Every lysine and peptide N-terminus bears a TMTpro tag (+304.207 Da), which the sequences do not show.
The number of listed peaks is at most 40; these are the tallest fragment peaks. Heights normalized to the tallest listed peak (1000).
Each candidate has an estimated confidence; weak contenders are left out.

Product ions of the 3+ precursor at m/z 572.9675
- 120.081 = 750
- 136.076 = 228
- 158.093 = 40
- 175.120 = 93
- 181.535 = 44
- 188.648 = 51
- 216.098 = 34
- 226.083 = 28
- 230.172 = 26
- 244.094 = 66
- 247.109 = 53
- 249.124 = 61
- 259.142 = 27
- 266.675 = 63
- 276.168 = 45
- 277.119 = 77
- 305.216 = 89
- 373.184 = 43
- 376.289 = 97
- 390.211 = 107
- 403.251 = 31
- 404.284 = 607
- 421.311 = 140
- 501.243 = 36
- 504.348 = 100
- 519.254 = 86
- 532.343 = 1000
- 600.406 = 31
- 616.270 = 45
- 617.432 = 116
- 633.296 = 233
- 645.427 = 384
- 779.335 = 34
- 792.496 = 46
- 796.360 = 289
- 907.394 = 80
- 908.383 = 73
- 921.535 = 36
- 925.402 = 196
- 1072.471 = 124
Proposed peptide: VQIFEYNENTR [99%]
Elemental formula: C70[13C]7H118N18[15N]2O24; Monoisotopic mass: 1715.8803 Da; Intensity explained: 92%; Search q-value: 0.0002; Source protein: Nucleoporin SEH1 (Seh1l, Q8R2U0); Location: 197-207; Taxon: Mus musculus; Observed mass: 1715.881 Da; Residues whose order the peaks leave open: none
Assignments: 120.081 [immonium F], 136.076 [immonium Y], 158.093 [y1-NH3], 175.120 [y1], 216.098 [int NT], 226.083 [int NE-H2O], 244.094 [int NE], 249.124 [int FE-CO], 259.142 [y2-NH3], 276.168 [y2], 277.119 [int FE], 305.216 [tag ion], 373.184 [y3-NH3], 376.289 [a1], 390.211 [y3], 404.284 [b1], 501.243 [y4-H2O], 504.348 [a2], 519.254 [y4], 532.343 [b2], 616.270 [y5-NH3], 617.432 [a3], 633.296 [y5], 645.427 [b3], 779.335 [y6-NH3], 792.496 [b4], 796.360 [y6], 907.394 [y7-H2O], 908.383 [y7-NH3], 921.535 [b5], 925.402 [y7], 1072.471 [y8]

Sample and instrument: Organism: Mus musculus. Recorded for this sample: strain: Ts65Dn x B6C3F1 offspring; material: cerebral cortex synaptic fraction; extract: Triton-insoluble synaptic fraction. Protein cleavage by trypsin. Run on Orbitrap Fusion.